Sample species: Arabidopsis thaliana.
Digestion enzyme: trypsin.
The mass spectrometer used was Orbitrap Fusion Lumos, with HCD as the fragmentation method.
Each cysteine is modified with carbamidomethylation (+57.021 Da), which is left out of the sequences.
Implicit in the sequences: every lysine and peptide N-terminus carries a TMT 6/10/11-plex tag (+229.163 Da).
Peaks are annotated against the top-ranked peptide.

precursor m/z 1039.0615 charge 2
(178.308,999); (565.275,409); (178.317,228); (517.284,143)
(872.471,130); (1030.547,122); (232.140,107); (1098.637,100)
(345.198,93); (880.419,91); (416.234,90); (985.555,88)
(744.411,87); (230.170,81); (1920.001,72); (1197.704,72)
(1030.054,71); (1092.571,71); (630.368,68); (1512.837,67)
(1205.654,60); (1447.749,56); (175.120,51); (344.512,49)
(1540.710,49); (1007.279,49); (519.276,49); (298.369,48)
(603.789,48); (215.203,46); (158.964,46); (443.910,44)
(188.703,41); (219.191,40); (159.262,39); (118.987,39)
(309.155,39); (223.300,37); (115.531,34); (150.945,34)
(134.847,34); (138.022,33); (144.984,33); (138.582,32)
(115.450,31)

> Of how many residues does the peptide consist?
Peptide length = 17 residues.

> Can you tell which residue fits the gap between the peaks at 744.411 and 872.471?
The difference is 128.060, which corresponds to glutamine (Q), residue mass 128.059.

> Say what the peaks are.
175.120 is y1; 230.170 is whole tag; 232.140 is y2; 345.198 is b1; 416.234 is b2; 517.284 is b3; 565.275 is y5; 630.368 is b4; 744.411 is b5; 872.471 is b6; 880.419 is y8; 985.555 is b7; 1030.054 is parent-H2O²⁺; 1030.547 is parent-NH3²⁺; 1092.571 is y10; 1098.637 is b8; 1197.704 is b9; 1205.654 is y11; 1447.749 is y13; 1512.837 is b12

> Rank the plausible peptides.
DATLNQLLVSLDGFEGR (99%)